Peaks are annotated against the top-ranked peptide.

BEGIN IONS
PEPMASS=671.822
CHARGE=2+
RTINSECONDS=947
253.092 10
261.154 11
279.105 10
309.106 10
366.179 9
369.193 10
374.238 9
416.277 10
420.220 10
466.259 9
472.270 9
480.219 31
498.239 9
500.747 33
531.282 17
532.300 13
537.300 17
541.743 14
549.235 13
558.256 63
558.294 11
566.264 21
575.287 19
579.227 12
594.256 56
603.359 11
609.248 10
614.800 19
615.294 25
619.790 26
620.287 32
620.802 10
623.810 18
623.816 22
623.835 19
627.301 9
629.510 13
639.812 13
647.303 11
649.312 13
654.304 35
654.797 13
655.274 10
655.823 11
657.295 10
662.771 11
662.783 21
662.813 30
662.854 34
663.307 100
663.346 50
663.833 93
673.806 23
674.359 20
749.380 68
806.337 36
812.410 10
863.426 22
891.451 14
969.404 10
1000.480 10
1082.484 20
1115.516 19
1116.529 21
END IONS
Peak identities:
261.15 y_2 +NK
374.24 y_3 +L
537.30 y_4 +Y
749.38 y_6 +PD
863.43 y_7 +N
1000.48 y_8 +H
500.75 y_8++
1115.52 y_9 +D
558.26 y_9++
614.80 y_10++ +I
480.22 b_4
594.26 b_5 +N
806.34 b_7 +PD
969.40 b_8 +Y
1082.48 b_9 +L
541.74 b_9++
566.26 a_5
662.81 p-H2O++
663.31 p-NH3++
253.09 internal-DH
366.18 internal-IDH
1116.53 y_9 13C
Likeliest peptide: NIDHNPDYLNK
Estimated confidence: 99%
Theoretical neutral mass: 1341.6313 Da
Cleavages seen: 8 of 10
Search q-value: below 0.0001
Observed mass: 1341.629 Da
Residues whose order the peaks leave open: P6-D7, N10-K11

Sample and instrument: The origin of the sample is Flavobacterium sp. F52. Recorded for this sample: material: whole cells; medium: minimal A medium with glucose. Cleavage enzyme: trypsin. MS/MS acquired on Orbitrap Fusion.